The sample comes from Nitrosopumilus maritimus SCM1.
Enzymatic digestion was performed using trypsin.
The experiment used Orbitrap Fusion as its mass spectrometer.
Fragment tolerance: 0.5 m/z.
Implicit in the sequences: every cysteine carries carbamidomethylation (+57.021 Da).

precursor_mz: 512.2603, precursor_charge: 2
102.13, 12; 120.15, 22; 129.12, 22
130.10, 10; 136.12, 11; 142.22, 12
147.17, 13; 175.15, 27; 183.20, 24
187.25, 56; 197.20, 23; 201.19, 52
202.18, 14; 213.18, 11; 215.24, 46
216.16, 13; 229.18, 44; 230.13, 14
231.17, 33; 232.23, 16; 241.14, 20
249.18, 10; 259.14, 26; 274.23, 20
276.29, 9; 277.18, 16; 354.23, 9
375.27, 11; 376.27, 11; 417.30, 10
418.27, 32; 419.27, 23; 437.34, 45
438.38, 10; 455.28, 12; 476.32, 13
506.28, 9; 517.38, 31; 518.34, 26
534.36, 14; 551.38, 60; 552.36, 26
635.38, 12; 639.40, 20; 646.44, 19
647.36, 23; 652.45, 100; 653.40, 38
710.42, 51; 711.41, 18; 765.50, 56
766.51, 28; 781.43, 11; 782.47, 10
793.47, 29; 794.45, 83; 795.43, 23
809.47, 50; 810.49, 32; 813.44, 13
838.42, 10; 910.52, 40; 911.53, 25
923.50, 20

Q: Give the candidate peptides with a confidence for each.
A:
1. EELTNYVR 0.99

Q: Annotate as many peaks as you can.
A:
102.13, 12 a1; 120.15, 22 unassigned; 129.12, 22 unassigned
130.10, 10 unassigned; 136.12, 11 Imm-Y; 142.22, 12 unassigned
147.17, 13 unassigned; 175.15, 27 y1; 183.20, 24 unassigned
187.25, 56 unassigned; 197.20, 23 unassigned; 201.19, 52 unassigned
202.18, 14 unassigned; 213.18, 11 unassigned; 215.24, 46 unassigned
216.16, 13 unassigned; 229.18, 44 unassigned; 230.13, 14 unassigned
231.17, 33 a2; 232.23, 16 unassigned; 241.14, 20 b2-H2O
249.18, 10 unassigned; 259.14, 26 b2; 274.23, 20 y2
276.29, 9 y4²⁺; 277.18, 16 unassigned; 354.23, 9 b3-H2O
375.27, 11 unassigned; 376.27, 11 unassigned; 417.30, 10 unassigned
418.27, 32 unassigned; 419.27, 23 unassigned; 437.34, 45 y3
438.38, 10 y3 13C; 455.28, 12 b4-H2O; 476.32, 13 unassigned
506.28, 9 unassigned; 517.38, 31 unassigned; 518.34, 26 unassigned
534.36, 14 y4-NH3; 551.38, 60 y4; 552.36, 26 y4 13C
635.38, 12 y5-NH3; 639.40, 20 unassigned; 646.44, 19 unassigned
647.36, 23 unassigned; 652.45, 100 y5; 653.40, 38 y5 13C
710.42, 51 unassigned; 711.41, 18 unassigned; 765.50, 56 y6
766.51, 28 y6 13C; 781.43, 11 unassigned; 782.47, 10 unassigned
793.47, 29 unassigned; 794.45, 83 unassigned; 795.43, 23 unassigned
809.47, 50 unassigned; 810.49, 32 unassigned; 813.44, 13 unassigned
838.42, 10 unassigned; 910.52, 40 unassigned; 911.53, 25 unassigned
923.50, 20 unassigned

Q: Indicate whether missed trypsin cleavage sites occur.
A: None present.

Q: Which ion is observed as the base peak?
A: The peak at m/z 652.45 comes from y5, that is, the last 5 residues (TNYVR), charge 1+.

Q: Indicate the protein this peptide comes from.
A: Oligoendopeptidase, pepF/M3 family (Nmar_1177, A9A5R8), residues 192 to 199.